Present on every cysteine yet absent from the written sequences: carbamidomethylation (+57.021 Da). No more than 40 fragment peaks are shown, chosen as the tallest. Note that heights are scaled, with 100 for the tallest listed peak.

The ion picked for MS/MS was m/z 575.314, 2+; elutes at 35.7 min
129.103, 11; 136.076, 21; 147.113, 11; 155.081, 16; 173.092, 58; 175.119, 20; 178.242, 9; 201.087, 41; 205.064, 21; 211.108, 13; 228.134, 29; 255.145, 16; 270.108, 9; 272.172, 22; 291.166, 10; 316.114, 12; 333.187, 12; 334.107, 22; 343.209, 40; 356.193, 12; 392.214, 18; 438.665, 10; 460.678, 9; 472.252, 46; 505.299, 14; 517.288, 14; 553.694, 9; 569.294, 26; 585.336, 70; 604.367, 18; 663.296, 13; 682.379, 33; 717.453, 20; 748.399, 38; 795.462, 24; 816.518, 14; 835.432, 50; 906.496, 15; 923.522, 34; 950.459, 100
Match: M[+15.9949]GEVIVITSGK
Match confidence: 0.99
Competing matches: n/a
PTMs: oxidation on M1
Formula: C49H88N12O17S
Calculated monoisotopic mass: 1148.6111 Da
Residues whose order the peaks leave open: M1-G2, S9-G10
Ion assignments:
129.103, 11 <y1-H2O>; 136.076, 21 <?>; 147.113, 11 <y1>; 155.081, 16 <?>; 173.092, 58 <?>; 175.119, 20 <?>; 178.242, 9 <?>; 201.087, 41 <?>; 205.064, 21 <b2>; 211.108, 13 <?>; 228.134, 29 <?>; 255.145, 16 <?>; 270.108, 9 <b3-CH4SO>; 272.172, 22 <?>; 291.166, 10 <y3>; 316.114, 12 <?>; 333.187, 12 <?>; 334.107, 22 <b3>; 343.209, 40 <?>; 356.193, 12 <?>; 392.214, 18 <y4>; 438.665, 10 <?>; 460.678, 9 <?>; 472.252, 46 <?>; 505.299, 14 <y5>; 517.288, 14 <?>; 553.694, 9 <?>; 569.294, 26 <?>; 585.336, 70 <?>; 604.367, 18 <y6>; 663.296, 13 <?>; 682.379, 33 <?>; 717.453, 20 <y7>; 748.399, 38 <?>; 795.462, 24 <b8-CH4SO>; 816.518, 14 <y8>; 835.432, 50 <?>; 906.496, 15 <?>; 923.522, 34 <?>; 950.459, 100 <?>
Further peaks fit a co-eluting peptide: AEDSYLEAPR [z=2] - y1 175.119, b2 201.087, y2 272.172, b3 316.114, y3 343.209, y4 472.252, y5 585.336, y6 748.399, y7 835.432, y8 950.459

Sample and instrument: Sample source (organism): Moorella thermoacetica ATCC 39073. The protease here was trypsin. Spectra from Orbitrap Fusion Lumos, fragmentation method HCD.